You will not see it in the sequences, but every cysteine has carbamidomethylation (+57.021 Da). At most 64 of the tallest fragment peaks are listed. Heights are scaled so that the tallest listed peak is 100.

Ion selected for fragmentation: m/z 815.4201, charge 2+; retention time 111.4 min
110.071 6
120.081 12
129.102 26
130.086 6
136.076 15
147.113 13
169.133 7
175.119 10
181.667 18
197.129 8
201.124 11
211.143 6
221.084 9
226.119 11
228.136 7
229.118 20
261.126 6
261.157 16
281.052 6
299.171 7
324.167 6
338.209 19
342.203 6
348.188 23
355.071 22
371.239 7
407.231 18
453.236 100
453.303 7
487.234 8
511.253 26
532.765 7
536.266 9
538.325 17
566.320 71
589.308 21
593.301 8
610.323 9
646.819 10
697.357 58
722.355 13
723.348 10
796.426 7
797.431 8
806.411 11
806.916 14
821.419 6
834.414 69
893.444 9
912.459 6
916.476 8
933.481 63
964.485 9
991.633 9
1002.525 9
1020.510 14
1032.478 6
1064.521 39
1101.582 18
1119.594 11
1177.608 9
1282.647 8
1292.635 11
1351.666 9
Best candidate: [Gln->pyro-Glu]-QLLDLMVHSVYSNK
Chance of being right: 0.99
Modified residues: cyclisation to pyroglutamate on the N-terminus; Formula: C73H116N18O22S; Calculated monoisotopic mass: 1628.8232 Da; Mass error: +1.5 ppm; Organism: Mycobacterium tuberculosis; Neutral mass: 1628.826 Da
Peak assignments: 147.113 y1, 261.157 y2, 348.188 y3, 511.253 y4, 610.323 y5, 834.414 y7, 1064.521 y9, 532.765 y9²⁺, 1177.608 y10, 589.308 y10²⁺, 1292.635 y11, 646.819 y11²⁺, 338.209 b3, 453.236 b4, 566.320 b5, 697.357 b6, 796.426 b7, 933.481 b8, 1119.594 b10, 1282.647 b11, 129.102 y1-H2O, 130.086 y1-NH3, 1101.582 b10-H2O, 1351.666 b12-H2O, 197.129 a2, 538.325 a5, 806.411 precursor-H2O²⁺, 806.916 precursor-NH3²⁺, 201.124 int. LD-CO, 229.118 int. LD, 324.167 int. VHS, 342.203 int. LLD, 487.234 int. HSVY, 110.071 imm H, 136.076 imm Y
Looks chimeric with: GGIAYPYVLDVSDAEAVEAFAER (3+), giving 175.119 y1, 228.136 b3, 299.171 b4, 722.355 b7, 821.419 b8

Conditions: Derived from Mycobacterium tuberculosis H37Rv. Cleaved with trypsin. MS instrument: Orbitrap Eclipse.